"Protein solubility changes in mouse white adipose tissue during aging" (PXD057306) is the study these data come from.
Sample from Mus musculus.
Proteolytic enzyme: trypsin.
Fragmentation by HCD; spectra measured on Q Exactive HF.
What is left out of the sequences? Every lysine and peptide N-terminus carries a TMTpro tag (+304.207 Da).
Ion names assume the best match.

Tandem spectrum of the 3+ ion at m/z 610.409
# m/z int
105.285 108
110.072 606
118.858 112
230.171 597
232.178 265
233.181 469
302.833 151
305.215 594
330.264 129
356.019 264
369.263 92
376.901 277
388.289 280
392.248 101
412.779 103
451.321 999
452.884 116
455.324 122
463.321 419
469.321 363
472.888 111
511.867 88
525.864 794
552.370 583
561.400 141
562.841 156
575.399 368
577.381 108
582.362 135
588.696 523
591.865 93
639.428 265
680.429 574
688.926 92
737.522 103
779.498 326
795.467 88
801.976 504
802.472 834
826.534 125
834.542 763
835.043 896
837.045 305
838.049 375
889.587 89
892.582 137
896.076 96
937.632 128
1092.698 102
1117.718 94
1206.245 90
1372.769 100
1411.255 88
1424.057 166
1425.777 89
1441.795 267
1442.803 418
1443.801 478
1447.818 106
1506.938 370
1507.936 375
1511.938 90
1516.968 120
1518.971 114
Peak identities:
m/z 305.215: tag ion
m/z 369.263: b1++
m/z 412.779: b2++
m/z 451.321: y1
m/z 469.321: b3++
m/z 525.864: b4++
m/z 552.370: y2
m/z 575.399: b5++
m/z 639.428: b6++
m/z 680.429: y3
m/z 737.522: b1
m/z 779.498: y4
m/z 892.582: y5
m/z 937.632: b3
m/z 1092.698: y7
First choice: KSLLVQTK
Reliability: secure
Mods: only the fixed ones; Chemical formula: C65[13C]21H152N14[15N]6O21; Monoisotopic mass: 1828.1968 Da; Bond coverage: 7 of 7